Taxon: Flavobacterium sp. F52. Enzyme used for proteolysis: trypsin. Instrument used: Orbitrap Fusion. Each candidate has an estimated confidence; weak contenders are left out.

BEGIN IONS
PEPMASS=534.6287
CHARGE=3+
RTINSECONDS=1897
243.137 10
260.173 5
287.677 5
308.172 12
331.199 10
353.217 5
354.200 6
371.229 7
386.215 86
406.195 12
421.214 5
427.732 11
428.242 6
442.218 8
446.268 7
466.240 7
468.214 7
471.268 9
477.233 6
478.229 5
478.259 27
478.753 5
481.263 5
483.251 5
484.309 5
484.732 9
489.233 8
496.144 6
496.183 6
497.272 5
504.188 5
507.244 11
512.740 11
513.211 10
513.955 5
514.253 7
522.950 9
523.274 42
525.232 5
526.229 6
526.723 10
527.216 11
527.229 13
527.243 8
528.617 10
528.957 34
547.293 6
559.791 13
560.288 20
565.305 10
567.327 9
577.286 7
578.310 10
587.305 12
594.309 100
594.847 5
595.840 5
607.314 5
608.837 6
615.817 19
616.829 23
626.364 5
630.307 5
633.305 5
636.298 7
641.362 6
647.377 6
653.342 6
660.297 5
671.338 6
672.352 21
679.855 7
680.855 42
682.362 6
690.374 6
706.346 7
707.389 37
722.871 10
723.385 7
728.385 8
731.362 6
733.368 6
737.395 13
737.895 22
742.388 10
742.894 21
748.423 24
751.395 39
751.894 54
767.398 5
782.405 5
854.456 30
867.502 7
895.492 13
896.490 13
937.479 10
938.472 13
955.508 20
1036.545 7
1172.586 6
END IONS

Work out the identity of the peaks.
386.215 y3 +PNR
523.274 y4 +H
594.309 y5 +A
707.389 y6 +I
354.200 y6^2+
854.456 y7 +F
427.732 y7^2+
955.508 y8 +T
478.259 y8^2+
559.791 y9^2+ +Y
680.855 y11^2+ +EI
737.395 y12^2+ +L
371.229 b3 +KLE
484.309 b4 +I
647.377 b5 +Y
748.423 b6 +T
895.492 b7 +F
608.837 b10^2+ +IAH
577.286 y5-NH3
690.374 y6-NH3
938.472 y8-NH3
728.385 y12-H2O^2+
353.217 b3-H2O
867.502 a7
528.957 prec-NH3^3+
406.195 internal EIY
507.244 internal EIYT
737.895 y12^2+ isotope
896.490 b7 isotope

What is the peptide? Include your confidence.
KLEIYTFIAHPNR
Probability: 0.99